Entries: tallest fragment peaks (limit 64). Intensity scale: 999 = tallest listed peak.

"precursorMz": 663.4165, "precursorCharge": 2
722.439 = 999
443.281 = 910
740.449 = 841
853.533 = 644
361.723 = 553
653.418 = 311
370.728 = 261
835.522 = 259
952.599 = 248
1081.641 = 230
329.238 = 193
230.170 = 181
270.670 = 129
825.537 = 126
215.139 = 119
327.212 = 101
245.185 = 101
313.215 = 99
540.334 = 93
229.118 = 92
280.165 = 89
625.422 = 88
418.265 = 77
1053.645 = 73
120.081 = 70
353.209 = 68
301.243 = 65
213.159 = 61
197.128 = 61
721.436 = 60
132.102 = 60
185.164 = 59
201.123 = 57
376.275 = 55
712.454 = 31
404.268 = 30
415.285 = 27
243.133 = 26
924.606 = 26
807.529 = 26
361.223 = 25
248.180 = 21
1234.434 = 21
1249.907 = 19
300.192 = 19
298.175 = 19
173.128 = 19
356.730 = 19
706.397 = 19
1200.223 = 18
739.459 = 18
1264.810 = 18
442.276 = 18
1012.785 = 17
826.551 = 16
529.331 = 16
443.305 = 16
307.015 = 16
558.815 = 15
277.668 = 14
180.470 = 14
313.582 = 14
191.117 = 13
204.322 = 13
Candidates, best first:
  (+229.16)-VNPLSLVEII	99%
Chemical formula: C59[13C]4H109N12[15N]O17 | Error: +1.2 ppm | Bond coverage: 9 of 9 | Species: Homo sapiens | Specificity: one end was not made by the enzyme
Interpreted peaks:
- b5-H2O, 722.44
- b2, 443.28
- b5, 740.45
- b6, 853.53
- b4, 653.42
- b6-H2O, 835.52
- b7, 952.60
- b8, 1081.64
- b1, 329.24
- tag ion, 230.17
- a6, 825.54
- EI-CO internal, 215.14
- y2, 245.19
- b3, 540.33
- VE internal, 229.12
- PLS-H2O internal, 280.17
- a4, 625.42
- a8, 1053.65
- a1, 301.24
- LV internal, 213.16
- y1, 132.10
- LV-CO internal, 185.16
- LS internal, 201.12
- a5, 712.45
- a2, 415.29
- EI internal, 243.13
- a7, 924.61
- SLV internal, 300.19
- PLS internal, 298.18
- LS-CO internal, 173.13

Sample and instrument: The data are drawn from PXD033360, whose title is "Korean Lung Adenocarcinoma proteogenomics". Sample origin: Homo sapiens. Proteogenomic study of lung adenocarcinoma in never-smokers lacking EGFR and ALK alterations, integrating genome, transcriptome and TMT-based proteome and phosphoproteome of tumors and adjacent normal tissue. Tumors were classified into proliferation, immune, angiogenesis and metabolism subgroups with distinct outcomes. Each run is one high-pH fraction of a TMT 10-plex set mixing several patients' samples. Experimental condition: material: lung tissue; clinical group: never-smoker lung adenocarcinoma without EGFR or ALK alteration; extract: tryptic peptides, high-pH reversed-phase fraction, global proteome; fraction: 16. The protease used was trypsin. Data were collected with HCD fragmentation on Q Exactive.